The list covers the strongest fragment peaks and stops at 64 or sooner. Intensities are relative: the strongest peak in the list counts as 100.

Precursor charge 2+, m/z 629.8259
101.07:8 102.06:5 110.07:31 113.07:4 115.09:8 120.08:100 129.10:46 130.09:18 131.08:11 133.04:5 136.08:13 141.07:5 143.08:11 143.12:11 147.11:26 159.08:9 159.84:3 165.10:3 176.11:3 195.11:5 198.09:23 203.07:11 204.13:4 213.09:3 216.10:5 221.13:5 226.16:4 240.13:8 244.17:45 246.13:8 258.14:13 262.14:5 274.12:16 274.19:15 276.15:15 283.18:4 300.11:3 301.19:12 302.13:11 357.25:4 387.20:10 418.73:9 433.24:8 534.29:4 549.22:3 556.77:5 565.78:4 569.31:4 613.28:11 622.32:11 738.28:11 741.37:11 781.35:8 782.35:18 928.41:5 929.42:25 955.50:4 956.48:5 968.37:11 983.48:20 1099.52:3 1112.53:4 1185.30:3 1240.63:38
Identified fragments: 147.11: y1 +K | 276.15: y2 +E | 300.11: b2 +C(pyrocam)R | 613.28: b5 +EAL | 741.37: b6 +K | 983.48: b8 +LE | 1112.53: b9 +E | 556.77: b9++ | 129.10: y1-H2O | 130.09: y1-NH3 | 258.14: y2-H2O | 418.73: b7-H2O++ | 955.50: a8 | 102.06: imm(E)
Plausible peptides:
#1 C(pyrocam)REALKLEEK, 0.65

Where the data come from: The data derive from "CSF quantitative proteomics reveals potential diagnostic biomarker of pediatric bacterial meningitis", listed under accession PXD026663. Sampled organism(s): Homo sapiens. Cleavage enzyme: trypsin. Acquisition was done on Q Exactive. Peaks come from MaxQuant's processed lists, in which most multiply charged fragments are given as 1+.